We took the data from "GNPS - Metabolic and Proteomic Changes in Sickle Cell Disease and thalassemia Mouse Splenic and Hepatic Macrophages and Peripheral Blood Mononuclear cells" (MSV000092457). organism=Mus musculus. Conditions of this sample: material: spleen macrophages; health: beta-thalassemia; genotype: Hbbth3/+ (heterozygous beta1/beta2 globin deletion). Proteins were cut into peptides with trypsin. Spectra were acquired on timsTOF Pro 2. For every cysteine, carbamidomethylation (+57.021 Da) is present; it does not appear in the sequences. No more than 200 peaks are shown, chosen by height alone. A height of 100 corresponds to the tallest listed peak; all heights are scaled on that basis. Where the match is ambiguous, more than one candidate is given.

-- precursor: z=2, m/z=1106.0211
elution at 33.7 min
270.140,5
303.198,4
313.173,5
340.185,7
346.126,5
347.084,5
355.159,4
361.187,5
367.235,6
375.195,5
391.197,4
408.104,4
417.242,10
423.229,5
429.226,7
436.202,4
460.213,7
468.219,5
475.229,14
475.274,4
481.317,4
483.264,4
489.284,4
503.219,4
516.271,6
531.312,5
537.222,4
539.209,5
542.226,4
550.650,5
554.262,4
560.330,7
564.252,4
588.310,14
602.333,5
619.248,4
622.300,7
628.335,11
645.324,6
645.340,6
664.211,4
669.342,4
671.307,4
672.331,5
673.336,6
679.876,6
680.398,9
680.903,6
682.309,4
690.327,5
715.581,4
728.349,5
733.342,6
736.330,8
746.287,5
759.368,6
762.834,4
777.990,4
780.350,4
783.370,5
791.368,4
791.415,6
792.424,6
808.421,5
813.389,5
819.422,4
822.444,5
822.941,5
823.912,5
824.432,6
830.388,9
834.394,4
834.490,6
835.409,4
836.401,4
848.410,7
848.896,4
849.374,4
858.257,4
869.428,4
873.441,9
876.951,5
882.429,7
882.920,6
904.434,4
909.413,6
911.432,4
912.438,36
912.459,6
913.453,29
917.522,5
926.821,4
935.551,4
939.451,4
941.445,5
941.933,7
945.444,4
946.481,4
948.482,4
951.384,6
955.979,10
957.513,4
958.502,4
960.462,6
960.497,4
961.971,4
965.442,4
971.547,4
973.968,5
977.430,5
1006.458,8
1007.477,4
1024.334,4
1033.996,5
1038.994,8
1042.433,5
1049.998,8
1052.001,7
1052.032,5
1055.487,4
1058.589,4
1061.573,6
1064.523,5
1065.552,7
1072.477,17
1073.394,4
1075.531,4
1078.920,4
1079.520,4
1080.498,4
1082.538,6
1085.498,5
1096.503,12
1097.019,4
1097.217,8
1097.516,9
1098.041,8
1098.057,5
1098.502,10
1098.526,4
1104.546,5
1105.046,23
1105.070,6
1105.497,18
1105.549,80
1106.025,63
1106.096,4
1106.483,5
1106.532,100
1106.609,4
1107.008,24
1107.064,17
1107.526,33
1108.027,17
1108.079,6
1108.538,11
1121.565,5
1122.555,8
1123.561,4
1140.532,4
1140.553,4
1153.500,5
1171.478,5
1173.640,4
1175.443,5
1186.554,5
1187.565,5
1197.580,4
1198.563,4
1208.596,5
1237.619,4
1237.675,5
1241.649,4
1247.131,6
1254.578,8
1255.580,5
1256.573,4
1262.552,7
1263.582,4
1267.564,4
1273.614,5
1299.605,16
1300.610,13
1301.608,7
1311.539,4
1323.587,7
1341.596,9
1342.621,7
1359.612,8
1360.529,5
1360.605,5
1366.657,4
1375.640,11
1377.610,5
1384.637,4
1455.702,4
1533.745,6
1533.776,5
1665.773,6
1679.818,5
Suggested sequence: QAGAFLTYSSLCPPDDLAER (0.90)
Error: -1.7 ppm
Source protein: Polyunsaturated fatty acid lipoxygenase ALOX15 (Alox15, P39654)
Protein positions: 432-451
Taxon: Mus musculus
Measured neutral mass: 2210.028 Da
Order not shown by the fragments: Q1-A2, G3-F5, T7-Y8, S10-L11, P13-L17, A18-R20
Peak annotations:
ion	m/z
y3 +AER	375.195
y8	912.438
y9 +C	1072.477
y12 +SSL	1359.612
y18^2	1006.458
b5	475.229
b6 +L	588.310
b9 +TYS	939.451
b12 +SLC	1299.605
y11-H2O	1254.578
y12-H2O	1341.596
y12-H2O^2	671.307
b7-NH3	672.331
b8-H2O	834.394
b8-NH3	835.409
b11-H2O	1121.565
b11-NH3	1122.555
precursor-H2O^2	1097.019
precursor-H2O^2 isotope	1097.516
b11-NH3 isotope	1123.561
y11-H2O isotope	1255.580
y11-H2O 2nd isotope	1256.573
b12 isotope	1300.610
b12 2nd isotope	1301.608
y12 isotope	1360.605